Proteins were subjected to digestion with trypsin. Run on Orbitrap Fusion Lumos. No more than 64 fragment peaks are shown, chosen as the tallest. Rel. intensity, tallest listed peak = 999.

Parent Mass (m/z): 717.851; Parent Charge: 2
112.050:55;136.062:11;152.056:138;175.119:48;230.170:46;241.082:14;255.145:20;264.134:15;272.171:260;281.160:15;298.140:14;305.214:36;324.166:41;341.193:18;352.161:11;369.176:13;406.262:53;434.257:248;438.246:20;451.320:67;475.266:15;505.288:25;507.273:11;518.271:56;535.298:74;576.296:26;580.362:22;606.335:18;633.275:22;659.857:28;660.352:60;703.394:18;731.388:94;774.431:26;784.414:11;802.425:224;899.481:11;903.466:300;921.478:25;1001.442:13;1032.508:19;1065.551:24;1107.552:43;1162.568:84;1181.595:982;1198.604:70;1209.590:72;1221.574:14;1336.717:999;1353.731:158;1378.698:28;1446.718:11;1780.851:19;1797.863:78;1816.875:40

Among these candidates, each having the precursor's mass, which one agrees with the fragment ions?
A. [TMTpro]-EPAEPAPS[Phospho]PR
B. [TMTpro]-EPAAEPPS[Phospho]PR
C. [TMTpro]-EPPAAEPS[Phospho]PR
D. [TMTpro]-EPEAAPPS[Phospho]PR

Option: D; peptide: [TMTpro]-EPEAAPPS[Phospho]PR. Matched b and y ions by option: 6 for A, 7 for B, 5 for C and 9 for D.

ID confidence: 99%
Peaks accounted for:
* 175.119 = y_1
* 255.145 = y_2-17
* 272.171 = y_2
* 298.140 = int PEA
* 305.214 = whole tag
* 341.193 = y_3-98
* 369.176 = int PEAA
* 406.262 = a_1
* 434.257 = b_1
* 438.246 = y_4-98
* 535.298 = y_5-98
* 606.335 = y_6-98
* 633.275 = y_5
* 660.352 = b_3
* 703.394 = a_4
* 731.388 = b_4
* 774.431 = a_5
* 784.414 = b_5-18
* 802.425 = b_5
* 899.481 = b_6
* 903.466 = y_9-98
* 1001.442 = y_9
* 1065.551 = b_8-98